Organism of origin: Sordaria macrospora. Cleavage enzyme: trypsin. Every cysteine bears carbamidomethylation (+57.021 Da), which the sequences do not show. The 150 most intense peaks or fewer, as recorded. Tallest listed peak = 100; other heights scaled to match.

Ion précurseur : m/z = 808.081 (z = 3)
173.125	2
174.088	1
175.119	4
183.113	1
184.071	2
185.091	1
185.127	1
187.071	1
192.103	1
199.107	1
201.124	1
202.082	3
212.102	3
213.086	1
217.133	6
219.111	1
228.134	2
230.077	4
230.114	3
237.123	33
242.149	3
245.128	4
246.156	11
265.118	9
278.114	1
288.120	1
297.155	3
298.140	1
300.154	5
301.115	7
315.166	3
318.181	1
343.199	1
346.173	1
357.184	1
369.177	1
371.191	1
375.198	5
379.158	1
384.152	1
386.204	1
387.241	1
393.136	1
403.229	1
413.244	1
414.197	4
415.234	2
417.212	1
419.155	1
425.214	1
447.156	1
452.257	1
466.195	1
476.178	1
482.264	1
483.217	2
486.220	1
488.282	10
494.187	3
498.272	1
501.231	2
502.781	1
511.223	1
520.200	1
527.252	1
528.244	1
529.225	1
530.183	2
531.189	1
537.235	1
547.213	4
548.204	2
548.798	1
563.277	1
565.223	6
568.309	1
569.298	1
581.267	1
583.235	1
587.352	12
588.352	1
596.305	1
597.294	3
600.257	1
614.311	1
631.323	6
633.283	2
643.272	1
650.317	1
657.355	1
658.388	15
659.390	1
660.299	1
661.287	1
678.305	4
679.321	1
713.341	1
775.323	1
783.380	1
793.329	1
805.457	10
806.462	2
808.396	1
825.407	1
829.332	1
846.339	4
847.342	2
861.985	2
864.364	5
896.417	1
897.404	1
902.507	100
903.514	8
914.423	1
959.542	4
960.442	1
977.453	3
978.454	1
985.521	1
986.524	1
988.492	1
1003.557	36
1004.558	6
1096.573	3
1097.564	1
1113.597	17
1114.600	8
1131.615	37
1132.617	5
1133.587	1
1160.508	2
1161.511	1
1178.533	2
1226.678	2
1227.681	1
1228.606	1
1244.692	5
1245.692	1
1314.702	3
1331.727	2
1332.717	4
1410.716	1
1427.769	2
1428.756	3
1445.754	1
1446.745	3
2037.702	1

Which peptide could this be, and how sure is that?
1. TYNDAIDALNSLQTPFAVIEAR (firm)

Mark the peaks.
174.088 [int NS-CO], 175.119 [y1], 183.113 [int SL-H2O], 184.071 [int NS-H2O], 185.127 [int AI], 187.071 [int DA], 199.107 [int TP], 201.124 [int SL], 202.082 [int NS], 212.102 [int QT-H2O], 217.133 [int PF-CO], 219.111 [int FA], 228.134 [int LN], 230.077 [int ND], 230.114 [int QT], 237.123 [a2], 242.149 [int LQ], 245.128 [int PF], 246.156 [y2], 265.118 [b2], 278.114 [int YN], 297.155 [int LNS-H2O], 300.154 [int DAI], 301.115 [int NDA], 315.166 [int LNS], 318.181 [int FAV], 343.199 [int LQT], 346.173 [int TPF], 357.184 [y3-H2O], 371.191 [int AIDA], 375.198 [y3], 379.158 [b3], 386.204 [int ALNS], 403.229 [y7++], 414.197 [int NDAI], 415.234 [int PFAV], 417.212 [int TPFA], 466.195 [a4], 476.178 [b4-H2O], 488.282 [y4], 494.187 [b4], 547.213 [b5-H2O], 548.204 [b5-NH3], 565.223 [b5], 587.352 [y5], 588.352 [y5 13C], 650.317 [a6], 657.355 [y12-H2O++], 658.388 [y6], 659.390 [y6 13C], 660.299 [b6-H2O], 661.287 [b6-NH3], 678.305 [b6], 775.323 [b7-H2O], 793.329 [b7], 805.457 [y7], 806.462 [y7 13C], 864.364 [b8], 902.507 [y8], 903.514 [y8 13C], 977.453 [b9], 978.454 [b9 13C], 1003.557 [y9], 1004.558 [y9 13C], 1113.597 [y10-H2O], 1114.600 [y10-H2O 13C], 1131.615 [y10], 1132.617 [y10 13C], 1160.508 [b11-H2O], 1161.511 [b11-H2O 13C], 1178.533 [b11], 1226.678 [y11-H2O], 1227.681 [y11-H2O 13C], 1244.692 [y11], 1245.692 [y11 13C], 1314.702 [y12-NH3], 1331.727 [y12], 1427.769 [y13-H2O], 1428.756 [y13-NH3]

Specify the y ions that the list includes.
y1, y2, y3, y4, y5, y6, y7, y8, y9, y10, y11 and y12.